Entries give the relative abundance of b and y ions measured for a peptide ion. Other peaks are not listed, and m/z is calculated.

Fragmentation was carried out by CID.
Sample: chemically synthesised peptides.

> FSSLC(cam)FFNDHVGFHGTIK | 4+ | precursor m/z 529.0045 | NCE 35
181.126:1 (y3++),
234.803:33 (y6+++),
235.108:33 (b2),
260.197:2 (y2),
278.166:1 (y5++),
322.140:3 (b3),
332.519:3 (y9+++),
351.700:1 (y6++),
361.245:4 (y3),
380.211:2 (y7++),
408.876:7 (y11+++),
418.266:7 (y4),
429.745:3 (y8++),
435.224:4 (b4),
457.898:16 (y12+++),
498.275:8 (y9++),
506.921:17 (y13+++),
555.325:12 (y5),
565.917:5 (b14+++),
584.924:2 (b15+++),
595.254:5 (b5),
612.810:35 (y11++),
618.607:3 (b16+++),
655.981:23 (y17+++),
656.302:78 (b17+++),
677.798:5 (b11++),
686.344:42 (y12++),
702.393:3 (y6),
706.309:2 (b12++),
742.323:5 (b6),
759.878:78 (y13++),
779.843:1 (b13++),
839.893:100 (y14++),
858.483:2 (y8),
876.883:1 (b15++),
889.391:1 (b7),
896.435:6 (y15++),
927.407:1 (b16++),
939.951:1 (y16++),
983.467:1 (y17++),
983.949:1 (b17++),
995.542:1 (y9),
1003.434:1 (b8),
1110.569:1 (y10),
1118.461:1 (b9),
1411.610:1 (b12)

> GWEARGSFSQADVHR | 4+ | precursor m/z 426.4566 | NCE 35
156.593:1 (y2++),
175.119:1 (y1),
176.096:1 (y4+++),
206.127:1 (y3++),
242.461:1 (y6+++),
244.108:13 (b2),
263.640:1 (y4++),
271.472:1 (y7+++),
299.159:1 (y5++),
300.648:1 (b5++),
312.178:1 (y2),
320.495:1 (y8+++),
329.159:1 (b6++),
349.505:3 (y9+++),
363.188:1 (y6++),
372.675:1 (b7++),
373.151:1 (b3),
406.704:3 (y7++),
411.246:1 (y3),
420.546:1 (y11+++),
444.188:17 (b4),
444.225:17 (y12+++),
446.209:1 (b8++),
480.238:2 (y8++),
487.239:100 (y13+++),
489.725:1 (b9++),
510.236:1 (b14+++),
523.754:1 (y9++),
526.273:1 (y4),
549.266:1 (y14+++),
552.265:1 (y10++),
553.754:1 (b10++),
589.273:1 (b11++),
597.310:1 (y5),
600.289:1 (b5),
630.316:1 (y11++),
646.786:1 (b12++),
657.310:1 (b6),
696.321:1 (b13++),
725.369:1 (y6),
730.355:1 (y13++),
744.342:1 (b7),
764.850:1 (b14++),
812.401:1 (y7),
891.411:1 (b8),
978.443:1 (b9)

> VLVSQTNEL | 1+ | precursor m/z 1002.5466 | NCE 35
312.228:1 (b3),
375.187:2 (y3),
399.260:2 (b4),
476.235:7 (y4),
527.319:16 (b5),
604.294:10 (y5),
628.366:14 (b6),
691.326:38 (y6),
742.409:17 (b7),
790.394:19 (y7),
871.452:100 (b8),
903.478:1 (y8)

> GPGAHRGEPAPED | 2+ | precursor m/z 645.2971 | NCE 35
212.103:1 (b3),
263.087:2 (y2),
283.140:2 (b4),
317.164:1 (b7++),
360.140:69 (y3),
381.686:1 (b8++),
420.199:5 (b5),
430.212:2 (b9++),
431.177:5 (y4),
465.731:9 (b10++),
504.231:2 (y9++),
514.257:15 (b11++),
528.230:32 (y5),
539.749:4 (y10++),
568.260:8 (y11++),
576.300:8 (b6),
578.778:62 (b12++),
616.786:5 (y12++),
633.322:3 (b7),
714.294:2 (y7),
762.364:65 (b8),
859.417:3 (b9),
870.395:9 (y8),
930.454:100 (b10),
1007.454:9 (y9),
1027.507:1 (b11),
1078.491:3 (y10),
1135.513:3 (y11),
1156.549:1 (b12)

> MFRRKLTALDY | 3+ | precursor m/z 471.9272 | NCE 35
182.081:7 (y1),
218.112:1 (b3++),
279.116:1 (b2),
297.108:4 (y2),
410.192:1 (y3),
412.232:17 (y7++),
416.752:1 (b6++),
435.217:1 (b3),
467.276:1 (b7++),
481.229:1 (y4),
490.282:1 (y8++),
502.795:2 (b8++),
559.337:15 (b9++),
568.333:1 (y9++),
582.277:1 (y5),
616.850:100 (b10++),
641.867:1 (y10++),
695.361:1 (y6),
719.413:1 (b5),
823.456:1 (y7),
832.497:1 (b6),
933.545:1 (b7)

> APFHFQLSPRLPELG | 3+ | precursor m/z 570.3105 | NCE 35
189.123:3 (y2),
227.116:1 (b4++),
316.166:1 (b3),
318.166:1 (y3),
364.679:1 (b6++),
391.232:2 (y7++),
415.219:2 (y4),
421.221:3 (b7++),
434.748:2 (y8++),
453.224:1 (b4),
464.737:12 (b8++),
491.290:1 (y9++),
513.264:1 (b9++),
528.303:1 (y5),
555.319:1 (y10++),
591.314:1 (b10++),
600.293:1 (b5),
647.856:5 (b11++),
684.404:1 (y6),
696.383:1 (b12++),
697.383:1 (y12++),
728.352:1 (b6),
760.904:100 (b13++),
770.917:1 (y13++),
781.457:12 (y7),
817.446:12 (b14++),
819.444:1 (y14++),
841.436:1 (b7),
868.489:2 (y8),
928.468:1 (b8),
981.573:1 (y9),
1025.520:1 (b9),
1256.700:1 (y11)

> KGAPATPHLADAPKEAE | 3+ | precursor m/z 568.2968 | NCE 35
186.124:1 (b2),
213.129:1 (b5++),
219.098:4 (y2),
257.161:3 (b3),
287.148:1 (y5++),
312.179:2 (b7++),
348.140:2 (y3),
354.214:2 (b4),
380.709:82 (b8++),
415.698:2 (y8++),
425.251:2 (b5),
437.251:32 (b9++),
472.769:32 (b10++),
476.235:7 (y4),
526.298:13 (b6),
530.283:41 (b11++),
573.288:17 (y5),
589.296:13 (y11++),
614.328:10 (b13++),
623.351:16 (b7),
639.820:1 (y12++),
644.325:35 (y6),
675.338:3 (y13++),
678.375:19 (b14++),
723.865:30 (y14++),
742.896:13 (b15++),
759.352:45 (y7),
759.383:45 (y15++),
760.410:41 (b8),
778.415:40 (b16++),
787.894:100 (y16++),
830.389:56 (y8),
873.494:2 (b9),
943.473:20 (y9),
944.531:10 (b10),
1059.558:1 (b11),
1080.532:1 (y10),
1130.595:5 (b12),
1177.585:6 (y11),
1227.648:1 (b13),
1278.632:1 (y12),
1349.670:1 (y13),
1355.743:1 (b14),
1446.722:1 (y14)

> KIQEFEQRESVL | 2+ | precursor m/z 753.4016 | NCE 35
231.170:1 (y2),
242.186:3 (b2),
318.202:1 (y3),
370.245:2 (b3),
388.203:2 (b6++),
447.245:1 (y4),
452.232:1 (b7++),
499.287:4 (b4),
504.261:1 (y8++),
530.283:5 (b8++),
568.783:1 (y9++),
594.804:15 (b9++),
603.346:11 (y5),
632.812:2 (y10++),
638.320:37 (b10++),
646.356:4 (b5),
687.854:100 (b11++),
689.354:5 (y11++),
731.405:25 (y6),
775.398:11 (b6),
860.447:19 (y7),
903.457:5 (b7),
1007.516:32 (y8),
1059.558:4 (b8),
1136.558:22 (y9),
1188.601:2 (b9),
1264.617:29 (y10),
1275.633:2 (b10),
1374.701:1 (b11),
1377.701:16 (y11)

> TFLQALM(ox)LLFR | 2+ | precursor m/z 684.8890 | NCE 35
249.123:19 (b2),
322.187:91 (y2),
348.199:1 (y5++),
362.207:12 (b3),
404.741:1 (y6++),
435.271:25 (y3),
440.260:1 (y7++),
490.266:11 (b4),
504.289:7 (y8++),
548.355:27 (y4),
560.831:100 (y9++),
561.303:100 (b5),
634.365:2 (y10++),
674.387:13 (b6),
695.391:37 (y5),
808.475:55 (y6),
821.423:12 (b7),
879.512:71 (y7),
934.507:19 (b8),
1007.571:50 (y8),
1047.591:80 (b9),
1120.655:23 (y9),
1194.659:17 (b10),
1267.723:1 (y10)

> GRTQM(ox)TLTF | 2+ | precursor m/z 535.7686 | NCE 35
166.086:14 (y1),
214.130:2 (b2),
222.122:1 (b4++),
267.134:69 (y2),
315.178:1 (b3),
346.163:1 (b6++),
380.218:4 (y3),
402.705:12 (b7++),
443.236:3 (b4),
453.229:86 (b8++),
481.266:6 (y4),
507.258:1 (y8++),
590.271:9 (b5),
628.301:2 (y5),
691.319:5 (b6),
756.360:1 (y6),
804.403:100 (b7),
857.407:2 (y7),
905.451:32 (b8),
1013.508:1 (y8)